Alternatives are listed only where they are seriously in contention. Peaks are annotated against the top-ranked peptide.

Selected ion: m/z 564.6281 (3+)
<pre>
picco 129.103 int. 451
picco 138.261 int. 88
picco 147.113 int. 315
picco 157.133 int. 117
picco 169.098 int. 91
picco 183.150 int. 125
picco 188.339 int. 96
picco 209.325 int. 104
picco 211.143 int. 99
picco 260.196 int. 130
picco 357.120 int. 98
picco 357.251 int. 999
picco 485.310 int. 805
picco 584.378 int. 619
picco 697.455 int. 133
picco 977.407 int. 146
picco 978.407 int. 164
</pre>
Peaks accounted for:
147.113	y1 +K
260.196	y2 +L
357.251	y3 +P
485.310	y5 +GA
584.378	y6 +V
697.455	y7 +I
129.103	y1-H2O
977.407	b10-H2O
978.407	b10-NH3
169.098	int AP
183.150	int PL-CO
211.143	int PL
Candidate peptides: {"EAKDHGEGGNIVGAPLK": "high"}
Modified residues: none | Molecular formula: C72H118N22O25 | Matched intensity: 89% | Cleavages seen: 6 of 16 | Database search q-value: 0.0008 | From protein: Orotate phosphoribosyltransferase (BJF96_g144, A0A2J8CHD8) | Residues: 114-130 | Species: Verticillium dahliae | Order not fixed by the main ion series: E1-N10, G13-A14

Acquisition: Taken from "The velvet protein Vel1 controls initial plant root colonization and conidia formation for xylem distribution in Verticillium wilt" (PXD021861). In terms of species, the sample is from Verticillium dahliae JR2. Enzyme used for proteolysis: trypsin. Spectra from Q Exactive HF. Where isotope peaks gave a fragment's charge, it was converted to its singly charged m/z.